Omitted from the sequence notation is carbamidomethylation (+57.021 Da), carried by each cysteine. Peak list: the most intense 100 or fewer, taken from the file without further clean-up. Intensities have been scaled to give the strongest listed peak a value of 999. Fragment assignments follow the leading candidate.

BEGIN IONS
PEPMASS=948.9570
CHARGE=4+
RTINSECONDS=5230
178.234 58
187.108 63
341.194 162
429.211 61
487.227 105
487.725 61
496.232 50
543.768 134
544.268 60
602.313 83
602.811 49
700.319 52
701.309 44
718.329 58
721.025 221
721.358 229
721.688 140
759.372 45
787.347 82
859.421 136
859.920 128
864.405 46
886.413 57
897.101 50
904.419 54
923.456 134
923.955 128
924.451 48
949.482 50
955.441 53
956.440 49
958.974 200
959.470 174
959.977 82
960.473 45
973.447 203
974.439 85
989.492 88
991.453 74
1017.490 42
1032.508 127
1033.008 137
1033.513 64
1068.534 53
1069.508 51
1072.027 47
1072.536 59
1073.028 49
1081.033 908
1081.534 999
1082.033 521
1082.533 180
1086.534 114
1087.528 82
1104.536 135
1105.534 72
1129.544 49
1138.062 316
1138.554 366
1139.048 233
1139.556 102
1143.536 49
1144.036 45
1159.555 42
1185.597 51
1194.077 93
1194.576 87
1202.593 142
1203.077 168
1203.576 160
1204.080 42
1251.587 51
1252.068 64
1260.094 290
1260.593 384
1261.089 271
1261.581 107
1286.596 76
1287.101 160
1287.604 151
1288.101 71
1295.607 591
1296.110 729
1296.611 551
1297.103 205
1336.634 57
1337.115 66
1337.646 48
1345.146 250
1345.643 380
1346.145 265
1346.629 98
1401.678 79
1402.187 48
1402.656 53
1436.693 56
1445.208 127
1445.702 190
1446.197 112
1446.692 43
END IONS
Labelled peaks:
341.194: y3 +HGK
989.492: y8
859.421: y15^2+
923.456: y16^2+ +Q
958.974: y17^2+ +A
1032.508: y18^2+ +F
1081.033: y19^2+ +P
721.025: y19^3+
1138.062: y20^2+ +N
1202.593: y21^2+ +E
1260.094: y22^2+ +D
1295.607: y23^2+ +A
897.101: y24^3+ +V
1401.678: y25^2+ +L
1445.208: y26^2+ +S
1069.508: y29^3+ +MSV
187.108: b2 +VS
429.211: b5 +NGA
718.329: b8 +GTM
904.419: b10 +SV
991.453: b11 +S
1104.536: b12 +L
1345.146: b27^2+
1402.656: b28^2+ +D
543.768: y9-18^2+
1072.027: y19-18^2+
1129.544: y20-17^2+
1194.077: y21-17^2+
1251.587: y22-17^2+
1286.596: y23-18^2+
1287.101: y23-17^2+
1436.693: y26-17^2+
700.319: b8-18
787.347: b9-18
886.413: b10-18
973.447: b11-18
1086.534: b12-18
1185.597: b13-18
544.268: y9-18^2+ iso1
721.358: y19^3+ iso1
721.688: y19^3+ iso2
859.920: y15^2+ iso1
923.955: y16^2+ iso1
924.451: y16^2+ iso2
959.470: y17^2+ iso1
959.977: y17^2+ iso2
960.473: y17^2+ iso3
1033.008: y18^2+ iso1
1033.513: y18^2+ iso2
1072.536: y19-18^2+ iso1
1073.028: y19-18^2+ iso2
1081.534: y19^2+ iso1
1082.033: y19^2+ iso2
1082.533: y19^2+ iso3
1087.528: b12-18 iso1
1105.534: b12 iso1
1138.554: y20^2+ iso1
1139.048: y20^2+ iso2
1139.556: y20^2+ iso3
1194.576: y21-17^2+ iso1
1260.593: y22^2+ iso1
1261.089: y22^2+ iso2
1261.581: y22^2+ iso3
1287.604: y23-17^2+ iso1
1288.101: y23-17^2+ iso2
1296.110: y23^2+ iso1
1296.611: y23^2+ iso2
1297.103: y23^2+ iso3
1345.643: b27^2+ iso1
1346.145: b27^2+ iso2
1402.187: y25^2+ iso1
1445.702: y26^2+ iso1
1446.197: y26^2+ iso2
1446.692: y26^2+ iso3
Assignment: VSNGAGTMSVSLVADENPFAQGALRSEDCFILDHGK
Assignment confidence: near certain, 99%
Alternative assignments: -
Calculated monoisotopic mass: 3791.7883 Da; Mass error: +2.8 ppm; Protein: Gelsolin (GSN, Q3SX14); Position in protein: 252-287; Order not fixed by the main ion series: V1-S2, N3-A5, G6-T7, S9-V10, G22-E27, C29-D33, H34-K36

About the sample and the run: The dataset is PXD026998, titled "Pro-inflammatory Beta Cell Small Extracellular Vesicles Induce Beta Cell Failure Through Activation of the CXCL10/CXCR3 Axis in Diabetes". The sample derives from Mus musculus. Conditions of this sample: strain: MIN6; material: small extracellular vesicles from beta cells; treatment: pro-inflammatory cytokines. Proteolytic enzyme: trypsin. Instrument and fragmentation method: Orbitrap Fusion Lumos, HCD.